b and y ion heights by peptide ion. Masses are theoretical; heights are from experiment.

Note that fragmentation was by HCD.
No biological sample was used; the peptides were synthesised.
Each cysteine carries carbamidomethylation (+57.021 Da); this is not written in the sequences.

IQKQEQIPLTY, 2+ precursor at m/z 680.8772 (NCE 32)
182.081 = 4814 (y1+); 242.150 = 2778 (b2+); 283.129 = 9999 (y2+); 370.245 = 718 (b3+); 378.206 = 1439 (b6++);
396.213 = 538 (y3+); 434.748 = 421 (b7++); 483.274 = 757 (b8++); 493.266 = 7099 (y4+); 498.303 = 1484 (b4+);
539.816 = 205 (b9++); 606.350 = 915 (y5+); 627.346 = 6352 (b5+); 755.405 = 2612 (b6+); 868.489 = 4467 (b7+);
965.541 = 1134 (b8+); 1078.625 = 1231 (b9+); 1119.604 = 552 (y9+)

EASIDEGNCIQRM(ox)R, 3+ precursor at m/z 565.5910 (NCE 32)
175.119 = 1186 (y1+); 201.087 = 1005 (b2+); 288.119 = 271 (b3+); 497.239 = 424 (y7++); 525.750 = 2109 (y8++);
590.271 = 2844 (y9++); 647.785 = 9999 (y10++); 704.327 = 1659 (y11++); 747.843 = 3427 (y12++); 783.362 = 1031 (y13++)

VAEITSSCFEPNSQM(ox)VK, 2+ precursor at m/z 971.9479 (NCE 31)
147.113 = 892 (y1+); 171.113 = 4550 (b2+); 246.181 = 537 (y2+); 300.155 = 8456 (b3+); 393.217 = 1343 (y3+);
413.239 = 1101 (b4+); 514.287 = 701 (b5+); 521.275 = 385 (y4+); 601.319 = 428 (b6+); 608.307 = 1010 (y5+);
688.351 = 235 (b7+); 722.350 = 482 (y6+); 819.403 = 9999 (y7+); 948.445 = 1918 (y8+); 995.450 = 265 (b9+);
1095.514 = 2147 (y9+); 1124.493 = 335 (b10+); 1255.545 = 1709 (y10+); 1342.577 = 2032 (y11+); 1429.609 = 2300 (y12+);
1530.656 = 2937 (y13+); 1643.740 = 475 (y14+)

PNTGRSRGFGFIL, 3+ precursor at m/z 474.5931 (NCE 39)
132.102 = 4477 (y1+); 212.103 = 1461 (b2+); 245.186 = 597 (y2+); 313.151 = 260 (b3+); 385.207 = 510 (b7++);
413.718 = 307 (b8++); 487.252 = 411 (b9++); 515.763 = 9999 (b10++); 555.314 = 98 (y10++); 589.297 = 4746 (b11++);
605.838 = 344 (y11++); 645.839 = 145 (b12++); 662.860 = 886 (y12++); 769.406 = 79 (b7+); 1030.518 = 607 (b10+);
1177.586 = 248 (b11+)

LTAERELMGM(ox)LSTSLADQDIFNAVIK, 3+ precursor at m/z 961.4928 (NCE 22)
147.113 = 3440 (y1+); 260.197 = 4846 (y2+); 359.265 = 2802 (y3+); 430.302 = 1904 (y4+); 524.295 = 461 (y9++);
544.345 = 3159 (y5+); 571.320 = 542 (b5+); 574.776 = 2392 (b10++); 617.327 = 1483 (y11++); 631.318 = 4055 (b11++);
673.869 = 1394 (y12++); 674.834 = 2578 (b12++); 691.414 = 4443 (y6+); 725.357 = 801 (b13++); 767.909 = 560 (y14++);
768.873 = 1164 (b14++); 804.498 = 1894 (y7+); 811.425 = 1388 (y15++); 813.446 = 784 (b7+); 825.415 = 1503 (b15++);
860.934 = 4143 (b16++); 867.967 = 809 (y16++); 918.448 = 2414 (b17++); 919.525 = 4438 (y8+); 982.477 = 2114 (b18++);
1039.990 = 3601 (b19++); 1047.583 = 2607 (y9+); 1096.532 = 1614 (b20++); 1148.544 = 2389 (b10+); 1162.610 = 9003 (y10+);
1170.067 = 641 (b21++); 1233.647 = 9999 (y11+); 1234.630 = 5590 (y22++); 1261.628 = 3010 (b11+); 1262.607 = 3652 (b23++);
1312.141 = 1119 (b24++); 1346.731 = 2218 (y12+); 1348.660 = 1272 (b12+); 1433.763 = 1658 (y13+); 1449.708 = 759 (b13+);
1534.811 = 576 (y14+); 1621.843 = 1005 (y15+)

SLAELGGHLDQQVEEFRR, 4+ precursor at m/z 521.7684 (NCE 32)
175.119 = 1339 (y1+); 201.123 = 4743 (b2+); 239.648 = 447 (y3++); 272.160 = 458 (b3+); 304.169 = 423 (y4++);
418.225 = 387 (y6++); 482.254 = 510 (y7++); 486.248 = 2003 (y11+++); 505.255 = 1269 (y12+++); 524.262 = 4912 (y13+++);
546.283 = 2362 (y8++); 561.957 = 7631 (y14+++); 603.797 = 2536 (y9++); 604.971 = 1609 (y15+++); 628.650 = 7050 (y16+++);
660.339 = 4245 (y10++); 728.868 = 1380 (y11++); 757.379 = 2186 (y12++); 785.890 = 9999 (y13++); 842.432 = 5288 (y14++);
906.953 = 423 (y15++); 1091.559 = 750 (y8+)

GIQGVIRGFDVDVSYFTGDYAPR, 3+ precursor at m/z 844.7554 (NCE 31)
171.113 = 713 (b2+); 175.119 = 725 (y1+); 272.172 = 2391 (y2+); 299.171 = 582 (b3+); 343.209 = 1582 (y3+);
390.188 = 152 (y7++); 506.272 = 5478 (y4+); 522.285 = 1741 (b10++); 571.819 = 677 (b11++); 621.299 = 1454 (y5+);
629.333 = 6645 (b12++); 678.321 = 7773 (y6+); 678.867 = 740 (b13++); 722.383 = 1010 (b14++); 724.446 = 617 (b7+);
779.368 = 9999 (y7+); 877.449 = 204 (b16++); 926.437 = 9037 (y8+); 956.484 = 260 (b18++); 1043.563 = 2333 (b10+);
1089.500 = 3689 (y9+); 1117.547 = 443 (y20++); 1142.632 = 1271 (b11+); 1176.532 = 5346 (y10+); 1257.659 = 4589 (b12+);
1275.600 = 713 (y11+); 1356.727 = 1406 (b13+); 1390.627 = 564 (y12+); 1443.759 = 1200 (b14+); 1489.696 = 323 (y13+);
1606.822 = 566 (b15+)

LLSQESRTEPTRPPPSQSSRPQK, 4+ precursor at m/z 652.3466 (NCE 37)
147.113 = 342 (y1+); 227.175 = 1043 (b2+); 372.224 = 283 (y3+); 604.823 = 696 (y11++); 679.359 = 589 (y18+++);
699.870 = 537 (b12++); 702.389 = 782 (y6+); 722.373 = 841 (y19+++); 765.060 = 895 (y20+++); 781.924 = 1269 (y14++);
794.070 = 9999 (y21+++); 831.765 = 3762 (y22+++); 896.969 = 420 (y16++); 1208.638 = 558 (y11+)